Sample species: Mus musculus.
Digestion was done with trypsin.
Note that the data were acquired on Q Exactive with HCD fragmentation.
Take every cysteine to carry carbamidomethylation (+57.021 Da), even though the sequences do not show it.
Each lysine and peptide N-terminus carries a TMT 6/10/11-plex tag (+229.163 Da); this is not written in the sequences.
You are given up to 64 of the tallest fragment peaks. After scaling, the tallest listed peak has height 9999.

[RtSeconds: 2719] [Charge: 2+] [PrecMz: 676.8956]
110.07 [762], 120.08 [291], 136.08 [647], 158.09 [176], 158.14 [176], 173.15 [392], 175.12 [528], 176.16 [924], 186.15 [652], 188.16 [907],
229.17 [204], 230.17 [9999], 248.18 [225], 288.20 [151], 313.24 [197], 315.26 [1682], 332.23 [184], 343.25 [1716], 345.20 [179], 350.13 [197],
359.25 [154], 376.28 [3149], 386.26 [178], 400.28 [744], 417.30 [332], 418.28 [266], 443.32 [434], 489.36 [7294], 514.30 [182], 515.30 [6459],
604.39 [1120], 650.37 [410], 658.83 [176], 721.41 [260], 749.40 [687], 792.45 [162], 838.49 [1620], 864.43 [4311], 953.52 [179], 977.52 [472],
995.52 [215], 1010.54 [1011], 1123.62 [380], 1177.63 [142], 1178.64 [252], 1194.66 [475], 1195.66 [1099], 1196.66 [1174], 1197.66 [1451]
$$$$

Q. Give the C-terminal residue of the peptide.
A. K (lysine).

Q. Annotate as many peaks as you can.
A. y1 at 376.28; y2 at 489.36; y3 at 604.39; y5 at 838.49; y6 at 953.52; y7 at 1010.54; b1 at 343.25; b2 at 400.28; b3 at 515.30; b5 at 749.40; b6 at 864.43; b7 at 977.52; y1-NH3 at 359.25; a1 at 315.26; a5 at 721.41; internal DYA at 350.13; imm(Y) at 136.08; cleaved tag at 230.17

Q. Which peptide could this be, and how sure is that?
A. LGDYADLK
Assignment confidence: near certain

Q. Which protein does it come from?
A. Spectrin alpha chain, erythrocytic 1 (Spta1, P08032), residues 1494 to 1501.